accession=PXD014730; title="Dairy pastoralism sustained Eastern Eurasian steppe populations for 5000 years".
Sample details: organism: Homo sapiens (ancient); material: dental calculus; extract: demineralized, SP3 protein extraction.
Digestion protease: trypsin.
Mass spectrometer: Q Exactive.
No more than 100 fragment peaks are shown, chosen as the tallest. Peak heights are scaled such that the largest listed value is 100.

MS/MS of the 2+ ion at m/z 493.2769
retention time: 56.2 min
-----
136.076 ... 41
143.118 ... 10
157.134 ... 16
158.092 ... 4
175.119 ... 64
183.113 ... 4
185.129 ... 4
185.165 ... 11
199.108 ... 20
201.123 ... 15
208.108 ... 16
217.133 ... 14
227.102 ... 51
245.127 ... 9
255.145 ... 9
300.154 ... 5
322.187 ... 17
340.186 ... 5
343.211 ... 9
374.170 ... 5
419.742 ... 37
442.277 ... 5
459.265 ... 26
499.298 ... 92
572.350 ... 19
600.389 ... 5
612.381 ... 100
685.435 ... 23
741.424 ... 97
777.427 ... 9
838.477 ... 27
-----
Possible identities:
1) FPELGVAPR, 99%
Modified residues: none
Molecular formula: C46H72N12O12
Backbone bonds with an ion: 7 of 8
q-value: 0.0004
Explained peaks: y6 (612.38), y7 (741.42), y5 (499.30), y1 (175.12), PE internal (227.10), y8++ (419.74), y8 (838.48), PE-CO internal (199.11), a2 (217.13), y2-NH3 (255.15), b2 (245.13), y3 (343.21), y4 (442.28), PEL internal (340.19), ELG internal (300.15), b3 (374.17), y1-NH3 (158.09)